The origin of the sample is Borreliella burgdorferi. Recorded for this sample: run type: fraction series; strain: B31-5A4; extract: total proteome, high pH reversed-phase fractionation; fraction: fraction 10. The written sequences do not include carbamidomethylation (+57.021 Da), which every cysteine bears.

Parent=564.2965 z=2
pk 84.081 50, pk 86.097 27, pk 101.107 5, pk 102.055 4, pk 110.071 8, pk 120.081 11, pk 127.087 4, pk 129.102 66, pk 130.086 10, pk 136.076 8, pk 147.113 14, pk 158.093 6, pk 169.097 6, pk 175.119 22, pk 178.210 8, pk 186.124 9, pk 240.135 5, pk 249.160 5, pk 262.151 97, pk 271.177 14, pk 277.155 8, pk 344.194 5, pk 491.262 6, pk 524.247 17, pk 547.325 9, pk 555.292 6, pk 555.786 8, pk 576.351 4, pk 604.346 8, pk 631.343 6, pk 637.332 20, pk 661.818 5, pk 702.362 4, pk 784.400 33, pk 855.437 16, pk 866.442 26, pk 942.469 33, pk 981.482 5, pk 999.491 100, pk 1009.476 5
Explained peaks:
175.119  y1 +R
262.151  y2 +S
524.247  y4 +FN[+0.9840]
637.332  y5 +I
784.400  y6 +F
855.437  y7 +A
942.469  y8 +S
999.491  y9 +G
186.124  b2 +KG
344.194  b4 +SA
491.262  b5 +F
604.346  b6 +I
866.442  b8 +FN[+0.9840]
158.093  y1-NH3
981.482  y9-H2O
169.097  b2-NH3
101.107  a1
576.351  a6
555.292  precursor-H2O²⁺
555.786  precursor-NH3²⁺
84.081  Imm-K-NH3
86.097  Imm-L/I
120.081  Imm-F
Top candidate: KGSAFIFN[+0.9840]SR - 0.99
Calculated mass: 1126.5771 Da
Measured neutral mass: 1126.578 Da
Order not shown by the fragments: F7-N8